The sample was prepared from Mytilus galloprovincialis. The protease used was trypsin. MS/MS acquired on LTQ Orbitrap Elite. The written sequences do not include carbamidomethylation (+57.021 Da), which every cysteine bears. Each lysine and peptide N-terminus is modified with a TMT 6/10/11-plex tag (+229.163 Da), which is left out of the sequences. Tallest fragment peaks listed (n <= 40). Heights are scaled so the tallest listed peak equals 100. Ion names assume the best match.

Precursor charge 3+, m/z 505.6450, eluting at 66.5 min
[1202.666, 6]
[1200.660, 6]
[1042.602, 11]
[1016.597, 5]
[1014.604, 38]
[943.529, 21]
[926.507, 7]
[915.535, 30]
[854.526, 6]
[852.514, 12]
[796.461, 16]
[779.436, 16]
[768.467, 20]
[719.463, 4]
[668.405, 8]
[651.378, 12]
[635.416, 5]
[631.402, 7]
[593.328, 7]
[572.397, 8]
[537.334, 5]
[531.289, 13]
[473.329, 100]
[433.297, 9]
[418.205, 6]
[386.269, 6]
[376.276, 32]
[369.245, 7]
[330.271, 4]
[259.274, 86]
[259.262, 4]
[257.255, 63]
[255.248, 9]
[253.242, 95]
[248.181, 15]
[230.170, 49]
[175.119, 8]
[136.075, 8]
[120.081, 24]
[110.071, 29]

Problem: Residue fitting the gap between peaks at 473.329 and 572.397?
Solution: The difference is 99.068, which corresponds to valine (V), residue mass 99.068.

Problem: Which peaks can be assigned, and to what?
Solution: 376.28 is y1 +K, 473.33 is y2 +P, 572.40 is y3 +V, 719.46 is y4 +F, 386.27 is b1 +R, 668.41 is b4 +PAN, 796.46 is b5 +Q, 943.53 is b6 +F, 1042.60 is b7 +V, 537.33 is b3-NH3, 651.38 is b4-NH3, 779.44 is b5-NH3, 926.51 is b6-NH3, 768.47 is a5, 915.54 is a6, 1014.60 is a7, 120.08 is Imm-F, 230.17 is intact tag

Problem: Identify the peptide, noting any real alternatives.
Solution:
#1 RPANQFVPK (prob. 0.99)

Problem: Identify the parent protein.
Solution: Casein kinase II subunit beta (MGAL_10B055094, A0A8B6CCL6), residues 178 to 186 (other genes whose proteins hold it: 1).

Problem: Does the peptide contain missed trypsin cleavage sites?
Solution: Missed cleavages: none.

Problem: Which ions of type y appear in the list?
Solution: y1, y2, y3 and y4.

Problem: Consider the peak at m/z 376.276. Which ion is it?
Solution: The peak at m/z 376.276 is y1: the last residue (K), charge 1+.